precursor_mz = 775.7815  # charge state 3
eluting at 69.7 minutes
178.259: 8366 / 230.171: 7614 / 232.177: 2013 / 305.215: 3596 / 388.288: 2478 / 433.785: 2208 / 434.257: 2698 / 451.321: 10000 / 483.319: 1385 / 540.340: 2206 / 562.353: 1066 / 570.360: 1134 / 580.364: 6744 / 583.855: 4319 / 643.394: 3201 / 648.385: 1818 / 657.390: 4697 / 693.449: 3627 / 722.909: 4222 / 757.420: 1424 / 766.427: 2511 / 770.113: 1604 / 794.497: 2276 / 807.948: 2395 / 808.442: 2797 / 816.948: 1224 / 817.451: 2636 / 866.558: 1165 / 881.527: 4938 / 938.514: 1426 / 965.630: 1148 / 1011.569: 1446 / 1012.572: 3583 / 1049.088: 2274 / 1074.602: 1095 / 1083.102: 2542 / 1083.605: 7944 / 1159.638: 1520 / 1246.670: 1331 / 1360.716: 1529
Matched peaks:
y1: 451.321
y2: 580.364
y3: 693.449
y4: 794.497
y5: 881.527
y6: 1012.572
y7: 1159.638
y8: 1246.670
y9: 1360.716
b1: 434.257
b2: 866.558
b2^2: 433.785
b3: 965.630
b3^2: 483.319
b4^2: 540.340
b5^2: 583.855
b6^2: 657.390
b7^2: 722.909
b8^2: 766.427
b9^2: 816.948
y2-H2O: 562.353
b6-H2O^2: 648.385
b8-H2O^2: 757.420
b9-H2O^2: 807.948
b9-NH3^2: 808.442
precursor-NH3^3: 770.113
tag ion: 305.215
First choice: [TMTpro]-EK[TMTpro]VNSFMSTLEK[TMTpro]
Estimated confidence: 99%
Modifications: a TMTpro tag on the N-terminus, a TMTpro tag on K2 and a TMTpro tag on K12 | Chemical formula: C85[13C]21H176N18[15N]6O30S | Matched intensity: 64% | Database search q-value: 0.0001 | Protein: Apolipoprotein A-IV (Apoa4, P06728) | Precursor neutral mass: 2324.323 Da | Order taken from the database: none

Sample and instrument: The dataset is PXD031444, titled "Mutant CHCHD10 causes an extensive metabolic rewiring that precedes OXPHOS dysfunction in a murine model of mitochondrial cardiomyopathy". Origin (species): Mus musculus. Recorded for this sample: material: heart. Protease for the digest: trypsin. Fragmentation by HCD; spectra measured on Orbitrap Fusion Lumos.